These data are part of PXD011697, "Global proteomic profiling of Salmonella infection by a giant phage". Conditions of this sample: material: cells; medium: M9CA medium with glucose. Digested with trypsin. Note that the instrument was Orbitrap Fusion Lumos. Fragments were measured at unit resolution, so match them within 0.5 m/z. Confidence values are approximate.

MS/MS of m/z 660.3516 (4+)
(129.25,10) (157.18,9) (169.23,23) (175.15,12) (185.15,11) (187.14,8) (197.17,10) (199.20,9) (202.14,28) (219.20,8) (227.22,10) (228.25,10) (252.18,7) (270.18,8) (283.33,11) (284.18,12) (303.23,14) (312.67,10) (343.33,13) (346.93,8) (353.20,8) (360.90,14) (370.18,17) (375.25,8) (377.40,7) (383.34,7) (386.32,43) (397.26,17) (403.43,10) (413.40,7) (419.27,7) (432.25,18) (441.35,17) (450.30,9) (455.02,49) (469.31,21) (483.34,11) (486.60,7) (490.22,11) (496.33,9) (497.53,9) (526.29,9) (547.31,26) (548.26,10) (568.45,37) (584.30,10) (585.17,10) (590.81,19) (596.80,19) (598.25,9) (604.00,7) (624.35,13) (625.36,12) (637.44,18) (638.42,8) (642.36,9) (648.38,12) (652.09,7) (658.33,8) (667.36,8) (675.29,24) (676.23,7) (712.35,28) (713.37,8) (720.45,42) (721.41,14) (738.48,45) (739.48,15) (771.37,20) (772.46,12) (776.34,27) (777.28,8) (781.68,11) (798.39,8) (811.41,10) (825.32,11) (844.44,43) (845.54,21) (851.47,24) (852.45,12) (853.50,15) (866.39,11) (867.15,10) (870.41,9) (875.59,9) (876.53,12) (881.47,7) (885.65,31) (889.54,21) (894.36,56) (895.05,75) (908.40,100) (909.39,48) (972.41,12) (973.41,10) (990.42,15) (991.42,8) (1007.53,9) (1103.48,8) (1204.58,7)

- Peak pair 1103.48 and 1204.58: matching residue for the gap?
  The match is threonine (T): gap 101.10, residue mass 101.05.

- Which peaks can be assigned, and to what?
  y1 +R (175.15), y2 +Q (303.23), y3 +E (432.25), y4 +D (547.31), y5 +Q (675.29), y6 +T (776.34), y7 +L (889.54), y8 +T (990.42), y9 +L (1103.48), y10 +T (1204.58), y13^2 +GYH (781.68), y15^2 +PE (894.36), b4 (469.31), b6 +PA (637.44), b7 +T (738.48), b8 +L (851.47), b16^2 (875.59), y5-NH3 (658.33), y15-H2O^2 (885.65), b7-H2O (720.45), a4 (441.35), y4 isotope (548.26), b6 isotope (638.42), y5 isotope (676.23), b7 isotope (739.48), y6 isotope (777.28), b8 isotope (852.45), y8 isotope (991.42)

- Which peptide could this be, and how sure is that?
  {"KLNLPATLPEGYHTLTLTQDEQR": 0.99}

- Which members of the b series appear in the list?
  b4, b6, b7, b8 and b16.

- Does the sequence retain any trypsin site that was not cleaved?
  Yes; the enzyme missed 1, after K1.

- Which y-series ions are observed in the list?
  y1, y2, y3, y4, y5, y6, y7, y8, y9, y10, y13 and y15.

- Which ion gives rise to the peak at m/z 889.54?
  m/z 889.54 is assigned as y7, that is, the last 7 residues (LTQDEQR), charge 1+.